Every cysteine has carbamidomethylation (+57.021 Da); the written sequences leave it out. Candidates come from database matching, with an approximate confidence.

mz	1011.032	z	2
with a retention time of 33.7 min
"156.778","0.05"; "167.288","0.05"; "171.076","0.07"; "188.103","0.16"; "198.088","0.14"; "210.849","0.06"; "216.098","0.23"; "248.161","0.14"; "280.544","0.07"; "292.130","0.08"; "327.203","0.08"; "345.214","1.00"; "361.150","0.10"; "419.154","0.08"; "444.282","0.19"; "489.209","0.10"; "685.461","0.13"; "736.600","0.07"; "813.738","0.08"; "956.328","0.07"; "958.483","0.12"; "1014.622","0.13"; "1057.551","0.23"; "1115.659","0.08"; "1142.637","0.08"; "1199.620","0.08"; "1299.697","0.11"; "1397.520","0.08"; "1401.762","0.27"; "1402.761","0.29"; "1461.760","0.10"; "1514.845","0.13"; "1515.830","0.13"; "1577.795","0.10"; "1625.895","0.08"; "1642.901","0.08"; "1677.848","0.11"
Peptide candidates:
- NTYGALGDNTTIDKIVPTK: 99%
PTMs: none
Cleavages seen: 10 of 18
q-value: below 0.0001
Source protein: Regulator of chromosome condensation, RCC1 (Fjoh_1189, A5FKP6)
Order taken from the database: N1-T2, G4-A5, G7-N9, T11-D13, K14-I15, T18-K19
Assigned peaks: {"248.161": "y2+", "345.214": "y3+", "444.282": "y4+", "685.461": "y6+", "1014.622": "y9+", "1115.659": "y10+", "1401.762": "y13+", "1514.845": "y14+", "1642.901": "y16+", "216.098": "b2+", "1577.795": "b15+", "327.203": "y3-H2O+", "198.088": "b2-H2O+", "361.150": "b3-H2O+", "419.154": "b4-NH3+", "489.209": "b5-H2O+", "188.103": "a2+", "292.130": "internal-YGA", "1402.761": "y13+ 13C"}

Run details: The sample was taken from Flavobacterium johnsoniae UW101. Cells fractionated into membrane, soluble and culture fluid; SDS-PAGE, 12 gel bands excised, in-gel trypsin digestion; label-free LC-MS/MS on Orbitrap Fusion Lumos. Sample details: strain: UW101; extract: SDS-PAGE gel bands, trypsin digest. Protein digestion was performed with trypsin. Which instrument? Orbitrap Fusion Lumos.